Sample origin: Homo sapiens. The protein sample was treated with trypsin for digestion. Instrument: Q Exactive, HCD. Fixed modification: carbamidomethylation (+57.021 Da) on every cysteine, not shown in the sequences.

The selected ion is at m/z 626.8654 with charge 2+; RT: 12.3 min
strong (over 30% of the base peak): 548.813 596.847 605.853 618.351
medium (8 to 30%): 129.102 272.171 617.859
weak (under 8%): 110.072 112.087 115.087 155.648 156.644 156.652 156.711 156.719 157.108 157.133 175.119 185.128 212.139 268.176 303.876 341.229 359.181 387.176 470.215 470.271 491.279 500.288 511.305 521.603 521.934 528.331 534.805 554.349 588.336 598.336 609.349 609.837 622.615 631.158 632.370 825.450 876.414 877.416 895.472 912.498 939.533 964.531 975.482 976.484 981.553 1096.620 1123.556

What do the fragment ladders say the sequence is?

The precursor has m/z 626.8654 and charge 2+, which gives a neutral mass of 1251.716 Da.

The y ladder begins at 19.018 (water plus a proton) and is read from the C-terminus:
y1 175.119: +156.101 = R
y2 272.171: +97.052 = P
y? 912.498: +640.327 = a gap (residues unknown)
The gap from the last y ion to the whole peptide (MH+) is 340.23, which corresponds to a gap (residues unknown)

We read the b series from the N-terminus, starting from a proton (1.007):
b2 185.128: +184.121 = a gap (could be A + L/I, in either order)
b3 341.229: +156.101 = R
b4 470.271: +129.042 = E
b5 598.336: +128.065 = Q
b7 825.450: +227.114 = a gap (could be L/I + N, or Q + V, in either order)
b8 981.553: +156.103 = R
From the last b ion to the whole peptide (MH+, less water): 253.16 = a gap (could be P + R, in either order)

Sequence with mass gaps: [gap 184.121]REQ[gap 227.114]RPR.

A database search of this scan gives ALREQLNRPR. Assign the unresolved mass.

184.121: AL, 184.121 by calculation
227.114: LN, 227.127 by calculation
Total: 1251.716 Da calculated, 1251.716 Da from the precursor.

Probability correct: 99%
Fragment assignments:
112.09	imm(R-NH3)
157.11	y1-H2O
157.13	a2
175.12	y1
185.13	b2
272.17	y2
341.23	b3
470.27	b4
491.28	b8²⁺
534.81	y8²⁺
598.34	b5
617.86	parent-H2O²⁺
618.35	parent-NH3²⁺
825.45	b7
895.47	y7-NH3
912.50	y7
964.53	b8-NH3
981.55	b8